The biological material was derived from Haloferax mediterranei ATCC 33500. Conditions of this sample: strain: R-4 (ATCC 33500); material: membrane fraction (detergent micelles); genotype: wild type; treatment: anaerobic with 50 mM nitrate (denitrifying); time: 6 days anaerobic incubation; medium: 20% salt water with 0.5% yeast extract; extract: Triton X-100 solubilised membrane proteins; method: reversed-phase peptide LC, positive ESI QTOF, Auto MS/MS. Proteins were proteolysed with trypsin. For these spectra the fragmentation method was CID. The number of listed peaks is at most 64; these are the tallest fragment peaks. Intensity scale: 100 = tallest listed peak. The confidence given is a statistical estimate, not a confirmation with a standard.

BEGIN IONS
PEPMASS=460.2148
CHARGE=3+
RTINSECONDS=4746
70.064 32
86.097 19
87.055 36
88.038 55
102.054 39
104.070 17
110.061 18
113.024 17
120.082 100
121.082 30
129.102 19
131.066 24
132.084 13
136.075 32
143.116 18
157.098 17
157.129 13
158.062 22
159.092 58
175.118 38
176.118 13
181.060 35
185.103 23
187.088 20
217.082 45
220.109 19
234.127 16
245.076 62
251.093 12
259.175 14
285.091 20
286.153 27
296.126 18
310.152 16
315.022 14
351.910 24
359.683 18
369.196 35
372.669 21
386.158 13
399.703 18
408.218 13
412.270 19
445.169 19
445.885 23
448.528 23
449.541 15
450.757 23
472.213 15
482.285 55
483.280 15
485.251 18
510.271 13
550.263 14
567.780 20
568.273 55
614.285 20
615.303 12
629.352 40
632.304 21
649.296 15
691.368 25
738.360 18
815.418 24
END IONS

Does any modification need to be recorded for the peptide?
No, there is none to report.

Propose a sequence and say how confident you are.
1. DEDGFWFLHGR [0.99]

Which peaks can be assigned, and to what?
86.10: imm L/I
88.04: a1+
102.05: imm E
120.08: imm F
159.09: imm W
175.12: y1+
185.10: y3++
217.08: a2+
245.08: b2+
369.20: y3+
399.70: y6-NH3++
408.22: y6++
482.29: y4+
510.27: y8++
567.78: y9++
629.35: y5+
632.30: y10++
815.42: y6+

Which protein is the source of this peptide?
acetate--CoA ligase (acs, I3R539), residues 526 to 536.

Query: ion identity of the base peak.
The ion observed at m/z 120.082 is imm F. It represents the immonium ion of phenylalanine.

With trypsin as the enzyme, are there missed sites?
No.

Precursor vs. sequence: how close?
Against the calculated m/z of 460.2107, the error is +9.0 ppm.